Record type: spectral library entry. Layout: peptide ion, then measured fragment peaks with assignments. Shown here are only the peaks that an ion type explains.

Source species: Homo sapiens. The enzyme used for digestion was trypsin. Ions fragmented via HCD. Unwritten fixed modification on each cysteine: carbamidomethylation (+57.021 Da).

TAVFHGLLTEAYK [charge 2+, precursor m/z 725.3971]
110.072 26 imm H
120.082 70 imm F
129.103 30 y(1)-H2O
130.087 19 y(1)-NH3
136.077 44 imm Y
145.098 21 a(2)
147.114 38 y(1)
173.093 69 b(2)
272.162 57 b(3)
285.136 27 int(FH)
310.178 39 y(2)
381.214 21 y(3)
516.284 66 y(9) 2+
528.295 22 a(5)
556.290 28 b(5)
589.816 47 y(10) 2+
611.306 18 y(5)
613.313 14 b(6)
639.353 32 y(11) 2+
839.489 17 b(8)
894.497 100 y(8)
1031.555 70 y(9)
1069.570 20 b(10)
1140.611 27 b(11)
1178.627 40 y(10)
Conf.: secure

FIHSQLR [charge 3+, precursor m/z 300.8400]
110.072 15 imm H
120.081 100 imm F
158.093 3 y(1)-NH3
175.119 20 y(1)
223.156 3 int(IH-CO)
233.166 3 a(2)
234.125 3 b(4)-H2O 2+
251.151 12 int(IH)
270.193 4 y(2)-H2O
288.204 4 y(2)
311.675 14 y(5)-H2O 2+
320.681 33 y(5) 2+
368.218 8 y(6)-H2O 2+
377.220 7 y(6) 2+
399.234 2 y(3)-NH3
416.264 4 y(3)
486.269 3 y(4)-NH3
503.294 36 y(4)
640.353 3 y(5)
Conf.: secure